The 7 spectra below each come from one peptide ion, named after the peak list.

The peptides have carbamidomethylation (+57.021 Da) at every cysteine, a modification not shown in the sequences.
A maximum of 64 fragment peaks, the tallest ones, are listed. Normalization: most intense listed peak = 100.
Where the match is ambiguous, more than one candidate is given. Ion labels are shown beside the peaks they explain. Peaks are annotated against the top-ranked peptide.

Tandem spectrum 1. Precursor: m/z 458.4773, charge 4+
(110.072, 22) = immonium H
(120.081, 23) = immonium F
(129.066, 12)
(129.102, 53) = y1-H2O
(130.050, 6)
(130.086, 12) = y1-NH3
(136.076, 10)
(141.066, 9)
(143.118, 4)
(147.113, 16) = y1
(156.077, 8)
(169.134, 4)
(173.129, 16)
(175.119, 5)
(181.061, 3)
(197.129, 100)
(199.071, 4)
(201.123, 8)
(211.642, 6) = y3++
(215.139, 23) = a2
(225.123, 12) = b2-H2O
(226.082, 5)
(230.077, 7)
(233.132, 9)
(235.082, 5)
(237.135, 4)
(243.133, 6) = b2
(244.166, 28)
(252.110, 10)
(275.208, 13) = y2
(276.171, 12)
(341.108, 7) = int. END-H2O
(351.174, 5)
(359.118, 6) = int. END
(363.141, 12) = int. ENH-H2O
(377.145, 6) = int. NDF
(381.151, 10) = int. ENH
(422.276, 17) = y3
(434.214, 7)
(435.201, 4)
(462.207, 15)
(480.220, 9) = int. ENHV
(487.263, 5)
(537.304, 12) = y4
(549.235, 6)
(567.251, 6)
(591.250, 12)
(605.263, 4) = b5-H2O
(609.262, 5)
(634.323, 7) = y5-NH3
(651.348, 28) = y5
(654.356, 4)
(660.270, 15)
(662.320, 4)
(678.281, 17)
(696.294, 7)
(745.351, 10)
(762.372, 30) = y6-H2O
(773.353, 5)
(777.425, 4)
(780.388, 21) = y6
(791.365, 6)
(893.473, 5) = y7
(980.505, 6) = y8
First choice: ELENHVESLENDFKK
Estimated confidence: 0.99
Elemental formula: C79H123N21O29
Theoretical neutral mass: 1829.8796 Da
Intensity explained: 47%
From protein: Protein disulfide-isomerase A6 homolog (LOC118268073, A0A9R0EJ32)
Order not fixed by the main ion series: E1-L2, E3-E7

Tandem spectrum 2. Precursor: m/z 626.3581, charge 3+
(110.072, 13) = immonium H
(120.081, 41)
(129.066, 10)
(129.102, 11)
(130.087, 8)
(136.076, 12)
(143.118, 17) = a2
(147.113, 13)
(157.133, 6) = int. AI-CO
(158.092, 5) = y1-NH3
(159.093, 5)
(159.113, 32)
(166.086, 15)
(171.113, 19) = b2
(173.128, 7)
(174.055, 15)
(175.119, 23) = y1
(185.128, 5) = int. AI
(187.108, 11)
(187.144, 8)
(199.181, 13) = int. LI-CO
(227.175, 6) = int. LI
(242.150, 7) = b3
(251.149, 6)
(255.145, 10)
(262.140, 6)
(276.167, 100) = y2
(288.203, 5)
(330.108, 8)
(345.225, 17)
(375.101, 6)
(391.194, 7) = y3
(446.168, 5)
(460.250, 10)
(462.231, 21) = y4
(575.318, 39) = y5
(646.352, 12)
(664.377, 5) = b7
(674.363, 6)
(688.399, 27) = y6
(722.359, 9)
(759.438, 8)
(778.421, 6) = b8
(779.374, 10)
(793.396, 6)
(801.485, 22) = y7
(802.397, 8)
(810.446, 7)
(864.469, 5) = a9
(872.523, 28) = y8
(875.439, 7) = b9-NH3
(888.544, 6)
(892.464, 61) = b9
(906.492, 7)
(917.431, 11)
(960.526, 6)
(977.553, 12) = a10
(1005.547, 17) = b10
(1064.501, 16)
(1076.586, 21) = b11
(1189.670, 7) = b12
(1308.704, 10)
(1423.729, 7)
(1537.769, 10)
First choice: VAAITHANNIALIIADTR
Estimated confidence: 0.99
Elemental formula: C82H141N25O25
Theoretical neutral mass: 1876.0530 Da
Intensity explained: 56%
From protein: E1 ubiquitin-activating enzyme (LOC118269427, A0A2H1X2R9)
Order not fixed by the main ion series: V1-A2, I4-A7

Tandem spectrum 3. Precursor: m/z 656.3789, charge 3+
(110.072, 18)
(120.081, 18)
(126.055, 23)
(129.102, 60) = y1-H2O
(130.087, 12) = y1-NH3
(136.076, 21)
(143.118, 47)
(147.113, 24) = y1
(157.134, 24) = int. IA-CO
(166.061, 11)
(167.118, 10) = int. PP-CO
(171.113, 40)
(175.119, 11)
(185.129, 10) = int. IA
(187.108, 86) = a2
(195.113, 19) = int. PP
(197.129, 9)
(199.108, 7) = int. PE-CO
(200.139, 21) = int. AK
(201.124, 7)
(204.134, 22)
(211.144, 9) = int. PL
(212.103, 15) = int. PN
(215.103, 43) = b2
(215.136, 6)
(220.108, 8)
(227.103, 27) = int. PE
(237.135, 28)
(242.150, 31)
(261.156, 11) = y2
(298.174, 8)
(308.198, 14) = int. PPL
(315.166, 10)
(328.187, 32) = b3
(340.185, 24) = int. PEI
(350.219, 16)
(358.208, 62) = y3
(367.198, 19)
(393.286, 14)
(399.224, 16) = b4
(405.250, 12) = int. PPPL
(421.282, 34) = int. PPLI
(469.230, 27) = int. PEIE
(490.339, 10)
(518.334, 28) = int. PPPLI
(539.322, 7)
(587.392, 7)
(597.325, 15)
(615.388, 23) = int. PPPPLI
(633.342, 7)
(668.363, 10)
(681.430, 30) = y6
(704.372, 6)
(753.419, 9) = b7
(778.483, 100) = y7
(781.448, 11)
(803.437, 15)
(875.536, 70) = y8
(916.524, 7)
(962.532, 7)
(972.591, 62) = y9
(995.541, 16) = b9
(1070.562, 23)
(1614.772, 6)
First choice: DVIAKPEIEPPPPLIPNK
Estimated confidence: 0.99
Elemental formula: C92H151N21O26
Theoretical neutral mass: 1966.1139 Da
Intensity explained: 65%
Order not fixed by the main ion series: D1-V2, K5-E7, I8-E9, P13-I15

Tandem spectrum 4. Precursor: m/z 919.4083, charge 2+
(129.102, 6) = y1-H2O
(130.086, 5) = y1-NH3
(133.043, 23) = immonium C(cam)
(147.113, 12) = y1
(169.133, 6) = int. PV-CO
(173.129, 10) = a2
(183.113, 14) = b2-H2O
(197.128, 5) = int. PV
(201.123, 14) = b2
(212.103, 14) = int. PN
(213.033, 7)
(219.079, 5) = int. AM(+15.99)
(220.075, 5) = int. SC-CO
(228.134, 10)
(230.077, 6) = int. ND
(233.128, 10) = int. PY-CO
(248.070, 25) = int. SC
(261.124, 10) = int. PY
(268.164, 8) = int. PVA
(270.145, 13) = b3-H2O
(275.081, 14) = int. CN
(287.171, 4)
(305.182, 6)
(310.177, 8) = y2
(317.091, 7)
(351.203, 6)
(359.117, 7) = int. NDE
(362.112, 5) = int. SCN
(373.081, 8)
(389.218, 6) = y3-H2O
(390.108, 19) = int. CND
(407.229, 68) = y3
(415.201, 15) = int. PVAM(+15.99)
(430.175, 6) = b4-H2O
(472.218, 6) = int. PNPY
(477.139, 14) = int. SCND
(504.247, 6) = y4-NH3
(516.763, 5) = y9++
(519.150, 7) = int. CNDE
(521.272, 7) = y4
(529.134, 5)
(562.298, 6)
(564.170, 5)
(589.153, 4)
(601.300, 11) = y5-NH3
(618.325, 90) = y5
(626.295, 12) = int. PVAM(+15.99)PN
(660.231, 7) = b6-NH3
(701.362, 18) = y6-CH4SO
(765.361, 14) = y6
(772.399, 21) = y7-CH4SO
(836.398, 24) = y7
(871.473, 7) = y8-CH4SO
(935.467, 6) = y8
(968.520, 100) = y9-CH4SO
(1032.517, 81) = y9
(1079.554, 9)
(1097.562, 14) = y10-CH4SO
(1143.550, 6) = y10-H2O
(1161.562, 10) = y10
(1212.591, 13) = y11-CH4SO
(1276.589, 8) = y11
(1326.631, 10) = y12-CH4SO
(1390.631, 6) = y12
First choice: LSSCNDEPVAM(+15.99)PNPYK
Estimated confidence: 0.99
Elemental formula: C77H120N20O28S2
Theoretical neutral mass: 1836.8022 Da
Intensity explained: 91%
From protein: SFRICE_000386 (SFRICE_000386, A0A2H1VH95)
Order not fixed by the main ion series: L1-S2, S3-C4

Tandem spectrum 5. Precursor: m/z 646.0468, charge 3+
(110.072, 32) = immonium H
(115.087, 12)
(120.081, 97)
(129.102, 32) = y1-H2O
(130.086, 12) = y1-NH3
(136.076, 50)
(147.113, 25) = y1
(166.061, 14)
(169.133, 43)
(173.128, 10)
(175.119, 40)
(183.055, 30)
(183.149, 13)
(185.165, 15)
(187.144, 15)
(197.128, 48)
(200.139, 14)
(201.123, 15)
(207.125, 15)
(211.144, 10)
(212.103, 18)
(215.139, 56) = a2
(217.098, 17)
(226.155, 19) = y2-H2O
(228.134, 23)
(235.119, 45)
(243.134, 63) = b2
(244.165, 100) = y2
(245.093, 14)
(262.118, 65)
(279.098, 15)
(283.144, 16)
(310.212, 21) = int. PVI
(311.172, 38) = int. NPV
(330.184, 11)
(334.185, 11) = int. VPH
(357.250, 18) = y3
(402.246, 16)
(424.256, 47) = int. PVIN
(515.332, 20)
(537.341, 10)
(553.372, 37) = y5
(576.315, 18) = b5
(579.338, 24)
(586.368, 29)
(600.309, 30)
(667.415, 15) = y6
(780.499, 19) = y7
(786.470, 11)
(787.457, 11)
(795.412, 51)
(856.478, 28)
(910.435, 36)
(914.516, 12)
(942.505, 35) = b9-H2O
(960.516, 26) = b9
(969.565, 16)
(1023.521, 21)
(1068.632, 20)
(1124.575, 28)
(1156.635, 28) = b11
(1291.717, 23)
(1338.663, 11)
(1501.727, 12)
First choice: LEVPHPISSPVINPVIPK
Estimated confidence: 0.99
Elemental formula: C91H150N22O24
Theoretical neutral mass: 1935.1193 Da
Intensity explained: 38%
Order not fixed by the main ion series: L1-E2, V3-H5, P6-S9, P10-V11, P14-V15

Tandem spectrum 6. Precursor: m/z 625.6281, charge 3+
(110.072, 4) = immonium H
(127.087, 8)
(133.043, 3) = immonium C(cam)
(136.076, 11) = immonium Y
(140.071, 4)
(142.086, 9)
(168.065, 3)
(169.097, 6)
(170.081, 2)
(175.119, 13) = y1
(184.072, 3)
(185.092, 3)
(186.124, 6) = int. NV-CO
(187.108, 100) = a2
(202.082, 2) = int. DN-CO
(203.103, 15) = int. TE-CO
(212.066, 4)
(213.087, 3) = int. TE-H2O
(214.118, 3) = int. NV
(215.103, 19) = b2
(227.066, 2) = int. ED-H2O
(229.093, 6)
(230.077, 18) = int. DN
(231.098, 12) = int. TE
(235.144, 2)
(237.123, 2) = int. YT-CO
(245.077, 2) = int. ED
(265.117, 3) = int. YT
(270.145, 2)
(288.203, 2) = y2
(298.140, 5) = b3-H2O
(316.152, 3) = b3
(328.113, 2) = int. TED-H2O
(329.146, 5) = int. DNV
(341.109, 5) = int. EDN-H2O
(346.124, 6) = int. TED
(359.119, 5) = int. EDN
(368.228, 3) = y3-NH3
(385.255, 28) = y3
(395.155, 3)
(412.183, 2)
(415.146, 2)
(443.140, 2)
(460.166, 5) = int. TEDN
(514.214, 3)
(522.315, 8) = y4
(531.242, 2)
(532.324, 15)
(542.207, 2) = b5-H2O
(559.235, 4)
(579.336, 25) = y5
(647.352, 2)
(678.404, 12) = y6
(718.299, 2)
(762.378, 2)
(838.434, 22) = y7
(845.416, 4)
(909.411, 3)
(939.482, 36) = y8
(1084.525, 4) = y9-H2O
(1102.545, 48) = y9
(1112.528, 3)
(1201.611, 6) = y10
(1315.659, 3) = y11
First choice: DVTEDNVYTCVGHPLR
Estimated confidence: 0.99
Elemental formula: C79H123N23O28S
Theoretical neutral mass: 1873.8629 Da
Intensity explained: 82%
Order not fixed by the main ion series: D1-V2, E4-D5

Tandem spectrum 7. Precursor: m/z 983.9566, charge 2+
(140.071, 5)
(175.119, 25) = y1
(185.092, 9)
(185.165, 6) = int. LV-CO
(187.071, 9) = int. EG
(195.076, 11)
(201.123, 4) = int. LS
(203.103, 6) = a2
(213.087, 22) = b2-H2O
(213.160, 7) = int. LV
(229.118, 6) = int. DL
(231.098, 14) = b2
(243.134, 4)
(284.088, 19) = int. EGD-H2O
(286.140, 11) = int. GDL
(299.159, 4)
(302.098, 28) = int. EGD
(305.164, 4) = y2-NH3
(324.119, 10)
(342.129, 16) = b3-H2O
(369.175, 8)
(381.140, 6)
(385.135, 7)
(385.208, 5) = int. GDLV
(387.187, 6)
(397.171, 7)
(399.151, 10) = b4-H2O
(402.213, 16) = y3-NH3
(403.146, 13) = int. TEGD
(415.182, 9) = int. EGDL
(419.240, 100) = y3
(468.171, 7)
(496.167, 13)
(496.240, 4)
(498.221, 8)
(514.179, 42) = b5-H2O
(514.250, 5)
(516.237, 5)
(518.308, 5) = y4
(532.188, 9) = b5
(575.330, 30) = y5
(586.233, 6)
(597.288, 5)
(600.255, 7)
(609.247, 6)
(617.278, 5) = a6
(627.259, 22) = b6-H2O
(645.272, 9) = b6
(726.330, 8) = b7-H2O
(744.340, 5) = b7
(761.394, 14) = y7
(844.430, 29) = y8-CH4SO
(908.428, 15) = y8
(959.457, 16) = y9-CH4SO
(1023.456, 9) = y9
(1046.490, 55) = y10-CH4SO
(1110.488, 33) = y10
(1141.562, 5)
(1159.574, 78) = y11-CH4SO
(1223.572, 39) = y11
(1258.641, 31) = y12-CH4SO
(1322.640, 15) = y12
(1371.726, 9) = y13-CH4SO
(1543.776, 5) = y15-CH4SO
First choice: ETEGDLVLSDM(+15.99)GEGVPFR
Estimated confidence: 0.99
Elemental formula: C83H131N21O32S
Theoretical neutral mass: 1965.8990 Da
Intensity explained: 85%
Order not fixed by the main ion series: E1-T2, E3-D5, G12-E13, P16-F17

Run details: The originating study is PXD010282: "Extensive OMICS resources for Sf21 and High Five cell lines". The study covers Spodoptera frugiperda and Trichoplusia ni. The enzyme used for digestion was trypsin. These are deconvoluted peaks, so an ion of higher charge, the precursor included, can appear at its 1+ m/z.